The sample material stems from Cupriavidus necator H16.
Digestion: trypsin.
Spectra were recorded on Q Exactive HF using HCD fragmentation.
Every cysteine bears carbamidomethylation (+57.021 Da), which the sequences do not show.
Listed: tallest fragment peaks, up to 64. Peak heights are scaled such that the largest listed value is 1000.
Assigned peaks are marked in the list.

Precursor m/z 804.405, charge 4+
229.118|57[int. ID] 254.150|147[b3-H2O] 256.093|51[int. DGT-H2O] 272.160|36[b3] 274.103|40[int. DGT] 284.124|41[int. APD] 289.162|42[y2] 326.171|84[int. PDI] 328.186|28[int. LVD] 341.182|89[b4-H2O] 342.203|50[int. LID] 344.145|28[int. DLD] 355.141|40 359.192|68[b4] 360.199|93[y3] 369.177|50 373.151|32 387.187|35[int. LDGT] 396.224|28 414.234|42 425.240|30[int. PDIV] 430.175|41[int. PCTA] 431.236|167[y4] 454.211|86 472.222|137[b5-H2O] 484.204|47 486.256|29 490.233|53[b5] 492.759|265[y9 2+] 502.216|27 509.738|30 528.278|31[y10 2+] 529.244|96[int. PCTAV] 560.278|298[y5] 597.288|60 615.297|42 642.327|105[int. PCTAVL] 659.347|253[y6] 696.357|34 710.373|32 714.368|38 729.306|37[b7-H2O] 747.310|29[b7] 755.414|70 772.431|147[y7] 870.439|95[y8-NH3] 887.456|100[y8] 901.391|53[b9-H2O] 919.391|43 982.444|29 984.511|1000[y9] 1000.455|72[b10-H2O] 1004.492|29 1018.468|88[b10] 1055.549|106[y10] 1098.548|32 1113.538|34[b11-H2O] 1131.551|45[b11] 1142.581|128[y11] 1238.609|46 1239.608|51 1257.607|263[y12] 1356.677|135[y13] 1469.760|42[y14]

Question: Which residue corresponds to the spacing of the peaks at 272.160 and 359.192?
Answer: The gap comes to 87.032. The residue that fits is serine (S), residue mass 87.032.

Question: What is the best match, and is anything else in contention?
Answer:
- ATVSMPCTAVLIDLDGTLVDSAPDIVEAANR | 99%

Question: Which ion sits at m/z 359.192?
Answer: m/z: 359.192 | Ion: b4 | Description: the first 4 residues (ATVS), charge 1+

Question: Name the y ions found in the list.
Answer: y2, y3, y4, y5, y6, y7, y8, y9, y10, y11, y12, y13 and y14.

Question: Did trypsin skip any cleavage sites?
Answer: It has none.

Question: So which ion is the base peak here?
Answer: The annotation at m/z 984.511 is y9, which stands for the last 9 residues (PDIVEAANR), charge 1+.